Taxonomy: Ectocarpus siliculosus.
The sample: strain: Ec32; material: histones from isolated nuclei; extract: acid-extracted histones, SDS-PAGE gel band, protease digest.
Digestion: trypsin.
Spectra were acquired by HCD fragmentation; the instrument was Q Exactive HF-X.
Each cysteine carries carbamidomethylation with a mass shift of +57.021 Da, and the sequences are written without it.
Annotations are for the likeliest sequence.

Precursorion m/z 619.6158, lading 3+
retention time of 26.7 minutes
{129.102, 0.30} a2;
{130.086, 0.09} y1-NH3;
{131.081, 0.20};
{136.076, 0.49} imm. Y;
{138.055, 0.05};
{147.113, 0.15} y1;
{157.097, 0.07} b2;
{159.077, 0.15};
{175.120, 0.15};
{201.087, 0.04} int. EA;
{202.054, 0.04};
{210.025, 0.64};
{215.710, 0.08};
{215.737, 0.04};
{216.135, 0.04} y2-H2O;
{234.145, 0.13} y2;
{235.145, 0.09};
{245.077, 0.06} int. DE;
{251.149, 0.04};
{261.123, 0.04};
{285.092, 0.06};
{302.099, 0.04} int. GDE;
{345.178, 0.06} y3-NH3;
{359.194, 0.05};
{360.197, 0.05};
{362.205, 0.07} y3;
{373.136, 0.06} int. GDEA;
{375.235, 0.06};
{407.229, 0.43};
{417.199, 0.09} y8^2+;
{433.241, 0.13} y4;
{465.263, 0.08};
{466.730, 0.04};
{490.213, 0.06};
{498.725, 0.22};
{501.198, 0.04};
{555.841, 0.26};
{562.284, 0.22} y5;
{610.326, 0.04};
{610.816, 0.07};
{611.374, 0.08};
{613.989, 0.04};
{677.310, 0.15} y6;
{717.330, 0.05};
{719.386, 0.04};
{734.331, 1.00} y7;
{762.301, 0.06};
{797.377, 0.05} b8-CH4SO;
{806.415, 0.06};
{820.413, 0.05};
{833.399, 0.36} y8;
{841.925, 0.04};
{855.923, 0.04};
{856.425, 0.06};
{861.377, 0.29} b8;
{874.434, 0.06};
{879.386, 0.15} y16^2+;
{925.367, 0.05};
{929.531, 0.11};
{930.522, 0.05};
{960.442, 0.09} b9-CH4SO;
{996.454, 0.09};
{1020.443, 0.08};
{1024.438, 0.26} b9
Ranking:
1) VGM(ox)DQKDAYVGDEAQSK [secure, 99%]
Mass error: -0.1 ppm; Share of listed intensity explained: 53%; Bond coverage: 11 of 16; From protein: Actin (ACT1, D7FQK6); Protein's organism: Ectocarpus siliculosus; Precursor neutral mass: 1855.826 Da; Peptide ends: one end was not made by the enzyme; Order not shown by the fragments: M3-A8